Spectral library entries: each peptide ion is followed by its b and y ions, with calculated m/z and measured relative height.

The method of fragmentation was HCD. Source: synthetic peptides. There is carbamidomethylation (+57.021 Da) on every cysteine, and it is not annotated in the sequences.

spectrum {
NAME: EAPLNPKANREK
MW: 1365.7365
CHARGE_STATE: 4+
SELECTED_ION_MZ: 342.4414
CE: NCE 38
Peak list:
(842.484,27) = y7|(745.432,31) = y6|(617.337,100) = y5|(546.299,20) = y4|(535.309,3) = y9(2+)|(478.767,7) = y8(2+)|(432.257,5) = y3|(421.746,59) = y7(2+)
(413.239,8) = y11(3+)|(411.229,2) = b8(2+)|(373.219,16) = y6(2+)|(357.209,1) = y9(3+)|(309.172,11) = y5(2+)|(281.500,1) = y7(3+)|(276.155,2) = y2|(273.653,2) = y4(2+)
(201.087,2) = b2|(147.113,4) = y1
}

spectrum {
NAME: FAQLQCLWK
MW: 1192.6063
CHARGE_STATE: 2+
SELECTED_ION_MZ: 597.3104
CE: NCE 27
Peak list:
(1046.545,26) = y8|(975.508,68) = y7|(861.429,4) = b7|(847.449,100) = y6|(748.345,3) = b6|(734.365,63) = y5|(606.307,43) = y4|(588.314,7) = b5
(523.776,9) = y8(2+)|(488.258,24) = y7(2+)|(460.255,9) = b4|(446.276,12) = y3|(367.686,3) = y5(2+)|(347.171,59) = b3|(333.192,40) = y2|(219.113,56) = b2
(147.113,30) = y1
}

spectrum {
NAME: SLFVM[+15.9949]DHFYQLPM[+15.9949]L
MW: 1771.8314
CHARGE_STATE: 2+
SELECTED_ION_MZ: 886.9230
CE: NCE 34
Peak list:
(1397.656,8) = b11|(1284.572,16) = b10|(1156.513,9) = b9|(1064.523,2) = y8|(993.450,9) = b8|(846.381,8) = b7|(709.323,1) = b6|(642.790,1) = b10(2+)
(489.274,5) = y4|(447.260,1) = b4|(376.190,100) = y3|(348.192,6) = b3|(279.137,22) = y2|(201.123,6) = b2
}

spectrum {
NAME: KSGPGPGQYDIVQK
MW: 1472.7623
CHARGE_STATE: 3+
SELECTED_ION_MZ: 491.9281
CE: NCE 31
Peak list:
(1100.537,3) = b11|(987.453,16) = b10|(950.494,10) = y8|(893.473,5) = y7|(765.414,67) = y6|(709.363,59) = b8|(673.341,5) = y13(2+)|(664.336,4) = b13(2+)
(629.825,2) = y12(2+)|(602.351,81) = y5|(601.314,8) = y11(2+)|(600.306,2) = b12(2+)|(581.304,41) = b7|(550.772,2) = b11(2+)|(524.283,13) = b6|(494.230,13) = b10(2+)
(487.324,47) = y4|(436.717,3) = b9(2+)|(427.230,100) = b5|(383.211,15) = y6(2+)|(374.240,60) = y3|(370.208,5) = b4|(355.185,10) = b8(2+)|(291.156,17) = b7(2+)
(275.171,46) = y2|(273.156,6) = b3|(262.645,8) = b6(2+)|(244.166,19) = y4(2+)|(216.134,12) = b2|(147.113,37) = y1|(137.081,5) = b3(2+)
}

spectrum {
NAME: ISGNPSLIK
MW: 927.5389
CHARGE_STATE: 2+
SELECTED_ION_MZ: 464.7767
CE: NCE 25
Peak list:
(815.462,100) = y8|(728.430,61) = y7|(671.409,5) = y6|(669.357,2) = b7|(557.366,21) = y5|(408.235,2) = y8(2+)|(372.188,5) = b4|(260.197,2) = y2
(201.123,26) = b2|(147.113,4) = y1
}